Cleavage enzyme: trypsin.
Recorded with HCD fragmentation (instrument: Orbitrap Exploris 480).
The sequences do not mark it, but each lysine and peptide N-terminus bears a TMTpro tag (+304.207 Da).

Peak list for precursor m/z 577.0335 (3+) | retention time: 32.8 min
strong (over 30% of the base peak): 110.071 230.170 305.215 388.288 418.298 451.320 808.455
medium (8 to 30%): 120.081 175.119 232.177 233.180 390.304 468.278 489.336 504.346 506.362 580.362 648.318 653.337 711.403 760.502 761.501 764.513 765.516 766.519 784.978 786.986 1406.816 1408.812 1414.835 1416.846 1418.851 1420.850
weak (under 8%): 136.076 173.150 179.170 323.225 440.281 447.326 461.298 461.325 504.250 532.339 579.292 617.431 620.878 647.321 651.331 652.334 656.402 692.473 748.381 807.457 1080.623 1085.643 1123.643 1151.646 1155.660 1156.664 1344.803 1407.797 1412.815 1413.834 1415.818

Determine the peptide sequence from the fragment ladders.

The precursor, m/z 577.0335 with charge state 3+, has neutral mass 1728.079 Da.

y series (read from the C-terminus; start 19.018, water plus a proton):
y1 451.320: +432.302 = K(+304.21)
y2 580.362: +129.042 = E
y3 711.403: +131.041 = M
y4 808.455: +97.052 = P
The gap from the last y ion to the whole peptide (MH+) is 920.63, which corresponds to a gap (residues unknown)

Here is the b series, read from the N-terminus and starting from a proton (1.007):
b1 418.298: +417.291 = L/I with the terminal +304.21
b2 489.336: +71.038 = A

From b 489.336, y 808.455 and the neutral mass: 432.30 = K(+304.21)

LAKPMEK, calculated mass 1728.079 Da, is the peptide that was matched. The steps do not tell L from I, so the letters chosen there are not shown by the ladders.

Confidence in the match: high, 99%
Identified fragments: 808.455 (y4), 305.215 (cleaved tag), 418.298 (b1), 451.320 (y1), 489.336 (b2), 390.304 (a1), 580.362 (y2), 711.403 (y3), 656.402 (y6(2+)), 461.325 (b3(2+)), 620.878 (y5(2+))